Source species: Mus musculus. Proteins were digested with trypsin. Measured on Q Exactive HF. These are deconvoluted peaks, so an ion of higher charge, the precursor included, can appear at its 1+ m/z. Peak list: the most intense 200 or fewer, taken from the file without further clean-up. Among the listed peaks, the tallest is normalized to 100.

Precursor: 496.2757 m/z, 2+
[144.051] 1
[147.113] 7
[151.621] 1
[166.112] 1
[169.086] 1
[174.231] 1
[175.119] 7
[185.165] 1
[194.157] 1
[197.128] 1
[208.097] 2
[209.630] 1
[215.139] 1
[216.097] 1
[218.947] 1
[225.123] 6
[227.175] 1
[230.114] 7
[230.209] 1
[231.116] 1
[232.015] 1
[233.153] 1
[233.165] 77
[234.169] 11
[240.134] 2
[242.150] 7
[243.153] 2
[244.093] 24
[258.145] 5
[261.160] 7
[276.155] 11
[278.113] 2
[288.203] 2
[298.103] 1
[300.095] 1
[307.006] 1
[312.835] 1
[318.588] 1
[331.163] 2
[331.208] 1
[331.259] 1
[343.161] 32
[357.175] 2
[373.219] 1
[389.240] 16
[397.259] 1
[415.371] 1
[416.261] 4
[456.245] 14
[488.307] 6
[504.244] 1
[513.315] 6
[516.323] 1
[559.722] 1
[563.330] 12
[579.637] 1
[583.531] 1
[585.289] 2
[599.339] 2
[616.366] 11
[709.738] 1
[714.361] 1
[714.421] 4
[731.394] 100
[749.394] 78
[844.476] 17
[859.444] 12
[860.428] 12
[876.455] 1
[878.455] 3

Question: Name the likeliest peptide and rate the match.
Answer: FIDQVIEK, 99%

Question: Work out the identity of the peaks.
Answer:
147.113 y_1
216.097 int(DQ-28)
233.165 a_2
234.169 a_2 13C
244.093 int(DQ)
258.145 y_2-18
261.160 b_2
276.155 y_2
343.161 int(DQV)
357.175 int(IDQ)
389.240 y_3
456.245 int(IDQV)
488.307 y_4
504.244 b_4
599.339 y_5-17
616.366 y_5
714.361 y_6-17
731.394 y_6
844.476 y_7

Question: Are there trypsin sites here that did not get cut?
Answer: No missed cleavages.

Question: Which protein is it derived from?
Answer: Poly(A)-specific ribonuclease PARN (Parn, Q8VDG3), residues 173 to 180.